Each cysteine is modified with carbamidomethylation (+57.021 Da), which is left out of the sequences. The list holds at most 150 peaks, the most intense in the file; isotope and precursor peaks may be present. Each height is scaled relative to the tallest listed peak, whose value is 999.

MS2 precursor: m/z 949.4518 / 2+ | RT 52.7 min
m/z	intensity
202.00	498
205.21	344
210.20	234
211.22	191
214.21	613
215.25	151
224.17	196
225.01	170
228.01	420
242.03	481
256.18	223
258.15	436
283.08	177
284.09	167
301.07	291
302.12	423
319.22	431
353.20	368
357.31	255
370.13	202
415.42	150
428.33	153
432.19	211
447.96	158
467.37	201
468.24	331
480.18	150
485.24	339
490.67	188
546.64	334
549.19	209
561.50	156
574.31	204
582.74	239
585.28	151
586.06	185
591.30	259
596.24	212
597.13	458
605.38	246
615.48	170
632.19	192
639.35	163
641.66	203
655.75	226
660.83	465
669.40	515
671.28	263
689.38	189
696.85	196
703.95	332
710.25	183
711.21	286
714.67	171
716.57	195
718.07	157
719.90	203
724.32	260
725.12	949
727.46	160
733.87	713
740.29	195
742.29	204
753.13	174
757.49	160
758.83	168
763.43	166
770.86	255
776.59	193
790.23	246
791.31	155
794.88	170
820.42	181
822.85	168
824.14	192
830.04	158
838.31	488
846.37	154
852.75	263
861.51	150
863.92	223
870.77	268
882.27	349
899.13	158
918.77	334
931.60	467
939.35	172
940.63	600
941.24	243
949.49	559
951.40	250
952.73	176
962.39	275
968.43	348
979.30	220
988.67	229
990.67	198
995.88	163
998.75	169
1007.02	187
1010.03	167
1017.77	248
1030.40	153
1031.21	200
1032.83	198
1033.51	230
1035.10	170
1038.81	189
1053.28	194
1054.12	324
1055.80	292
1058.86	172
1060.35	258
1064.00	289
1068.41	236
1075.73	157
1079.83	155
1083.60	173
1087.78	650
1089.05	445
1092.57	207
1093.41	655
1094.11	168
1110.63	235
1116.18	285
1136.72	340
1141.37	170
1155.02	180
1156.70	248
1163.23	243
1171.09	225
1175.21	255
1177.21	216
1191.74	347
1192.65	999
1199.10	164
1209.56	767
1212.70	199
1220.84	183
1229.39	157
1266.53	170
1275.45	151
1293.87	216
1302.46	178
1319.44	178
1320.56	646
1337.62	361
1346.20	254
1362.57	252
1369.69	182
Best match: QLQDELDHMVQELNSV 99%
Modified residues: none; Calculated mass: 1896.8887 Da; Precursor mass error: +0.2 ppm; Matched intensity: 17%; Measured neutral mass: 1896.889 Da
Peak labels:
y2: 205.21
a2: 214.21
b2-H2O: 224.17
b2: 242.03
y3: 319.22
b3-NH3: 353.20
b3: 370.13
y4: 432.19
b4-NH3: 468.24
b4: 485.24
b5-H2O: 596.24
y6: 689.38
b6-NH3: 710.25
b6: 727.46
prec-H2O^2: 940.63
b8-NH3: 962.39
b8: 979.30
b9-H2O: 1092.57
b9: 1110.63
b10: 1209.56
b11: 1337.62

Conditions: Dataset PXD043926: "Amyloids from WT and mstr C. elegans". Organism of origin: Caenorhabditis elegans. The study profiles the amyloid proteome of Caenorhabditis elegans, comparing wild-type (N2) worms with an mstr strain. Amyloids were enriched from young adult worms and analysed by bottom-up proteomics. The sample: strain: N2; genotype: wild type; material: whole worms; time: young adult; extract: amyloid enrichment (water-recovered, NaCl-precipitated insoluble fraction). Proteins were digested with trypsin. Fragment spectra were generated by HCD and measured on Orbitrap Fusion Lumos. Fragments were measured at unit resolution, so match them within 0.5 m/z.